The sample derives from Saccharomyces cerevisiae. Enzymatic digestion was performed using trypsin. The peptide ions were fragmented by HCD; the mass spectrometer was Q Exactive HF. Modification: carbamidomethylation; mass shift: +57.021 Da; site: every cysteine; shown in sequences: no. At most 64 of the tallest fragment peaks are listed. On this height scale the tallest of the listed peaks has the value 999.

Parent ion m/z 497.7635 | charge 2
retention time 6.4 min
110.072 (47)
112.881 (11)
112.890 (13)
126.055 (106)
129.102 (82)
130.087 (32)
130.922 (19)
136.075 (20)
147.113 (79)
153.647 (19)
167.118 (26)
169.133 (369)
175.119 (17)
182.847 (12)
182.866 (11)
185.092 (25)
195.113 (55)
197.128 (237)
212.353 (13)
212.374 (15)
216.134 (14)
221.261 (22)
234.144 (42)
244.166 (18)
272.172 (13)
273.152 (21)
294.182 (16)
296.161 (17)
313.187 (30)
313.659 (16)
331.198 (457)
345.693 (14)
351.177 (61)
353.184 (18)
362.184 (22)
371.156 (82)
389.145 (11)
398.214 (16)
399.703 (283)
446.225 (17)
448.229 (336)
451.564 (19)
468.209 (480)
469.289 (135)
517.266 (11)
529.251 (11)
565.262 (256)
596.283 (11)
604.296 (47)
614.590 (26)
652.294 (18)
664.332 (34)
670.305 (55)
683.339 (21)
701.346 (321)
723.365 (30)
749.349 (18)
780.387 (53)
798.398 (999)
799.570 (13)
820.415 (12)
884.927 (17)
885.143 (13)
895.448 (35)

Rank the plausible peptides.
VPPPSADPSK
Chance of being right: 99%

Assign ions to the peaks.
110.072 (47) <?>
112.881 (11) <?>
112.890 (13) <?>
126.055 (106) <?>
129.102 (82) <y(1)-H2O>
130.087 (32) <y(1)-NH3>
130.922 (19) <?>
136.075 (20) <?>
147.113 (79) <y(1)>
153.647 (19) <?>
167.118 (26) <internal PP-CO>
169.133 (369) <a(2)>
175.119 (17) <?>
182.847 (12) <?>
182.866 (11) <?>
185.092 (25) <internal PS>
195.113 (55) <internal PP>
197.128 (237) <b(2)>
212.353 (13) <?>
212.374 (15) <?>
216.134 (14) <y(2)-H2O>
221.261 (22) <?>
234.144 (42) <y(2)>
244.166 (18) <?>
272.172 (13) <?>
273.152 (21) <?>
294.182 (16) <b(3)>
296.161 (17) <?>
313.187 (30) <y(3)-H2O>
313.659 (16) <?>
331.198 (457) <y(3)>
345.693 (14) <?>
351.177 (61) <y(7)++>
353.184 (18) <internal PPSA>
362.184 (22) <?>
371.156 (82) <internal PSAD>
389.145 (11) <?>
398.214 (16) <?>
399.703 (283) <y(8)++>
446.225 (17) <y(4)>
448.229 (336) <y(9)++>
451.564 (19) <?>
468.209 (480) <internal PPSAD>
469.289 (135) <?>
517.266 (11) <y(5)>
529.251 (11) <?>
565.262 (256) <internal PPPSAD>
596.283 (11) <?>
604.296 (47) <y(6)>
614.590 (26) <?>
652.294 (18) <?>
664.332 (34) <b(7)>
670.305 (55) <?>
683.339 (21) <y(7)-H2O>
701.346 (321) <y(7)>
723.365 (30) <?>
749.349 (18) <?>
780.387 (53) <y(8)-H2O>
798.398 (999) <y(8)>
799.570 (13) <?>
820.415 (12) <?>
884.927 (17) <?>
885.143 (13) <?>
895.448 (35) <y(9)>

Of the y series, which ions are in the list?
y1, y2, y3, y4, y5, y6, y7, y8 and y9.

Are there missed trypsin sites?
None.